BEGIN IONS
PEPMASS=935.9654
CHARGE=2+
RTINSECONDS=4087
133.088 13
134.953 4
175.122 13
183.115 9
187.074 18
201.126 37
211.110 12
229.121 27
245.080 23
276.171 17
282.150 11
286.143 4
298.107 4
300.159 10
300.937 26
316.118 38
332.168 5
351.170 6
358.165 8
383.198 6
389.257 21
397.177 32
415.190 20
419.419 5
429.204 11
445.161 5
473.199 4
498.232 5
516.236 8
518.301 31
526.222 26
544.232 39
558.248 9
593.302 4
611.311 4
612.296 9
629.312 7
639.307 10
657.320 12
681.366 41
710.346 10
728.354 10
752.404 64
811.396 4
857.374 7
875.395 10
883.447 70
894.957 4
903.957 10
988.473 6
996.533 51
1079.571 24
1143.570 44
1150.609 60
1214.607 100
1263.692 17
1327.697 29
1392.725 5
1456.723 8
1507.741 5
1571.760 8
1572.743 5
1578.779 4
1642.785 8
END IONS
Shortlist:
- EVADEIAM[+15.9949]LMAYEITR - 99%
Mods: oxidation on M8
Calculated monoisotopic mass: 1869.8852 Da
Mass error: +16.6 ppm
Bond coverage: 14 of 15
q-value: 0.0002
Protein's organism: Brochothrix thermosphacta
Precursor neutral mass: 1869.916 Da
Residues the ladder does not order: E1-V2
Ions assigned: y1 (175.122), y2 (276.171), y3 (389.257), y4 (518.301), y5 (681.366), y6 (752.404), y7 (883.447), y8 (996.533), y9 (1143.570), y10 (1214.607), y11 (1327.697), y13 (1571.760), b2 (229.121), b3 (300.159), b4 (415.190), b5 (544.232), b6 (657.320), b7 (728.354), b8 (875.395), b9 (988.473), y9-64 (1079.571), y10-64 (1150.609), y11-64 (1263.692), b2-18 (211.110), b3-18 (282.150), b4-18 (397.177), b5-18 (526.222), b6-18 (639.307), b7-18 (710.346), b8-64 (811.396), a2 (201.126), a5 (516.236), parent-64^2 (903.957), internal AD (187.074), internal DE (245.080), internal VAD (286.143), internal ADE-18 (298.107), internal ADE (316.118), internal IAM[+15.9949] (332.168), internal DEI (358.165), internal ADEI (429.204)

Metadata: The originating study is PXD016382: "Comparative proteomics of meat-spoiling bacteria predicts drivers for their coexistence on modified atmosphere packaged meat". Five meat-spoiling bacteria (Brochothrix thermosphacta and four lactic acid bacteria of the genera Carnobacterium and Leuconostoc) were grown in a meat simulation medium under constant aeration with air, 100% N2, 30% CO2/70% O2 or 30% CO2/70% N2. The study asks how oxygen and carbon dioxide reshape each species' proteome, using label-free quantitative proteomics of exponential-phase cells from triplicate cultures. The digesting enzyme was trypsin. Instrument: Q Exactive HF-X (fragmentation by HCD).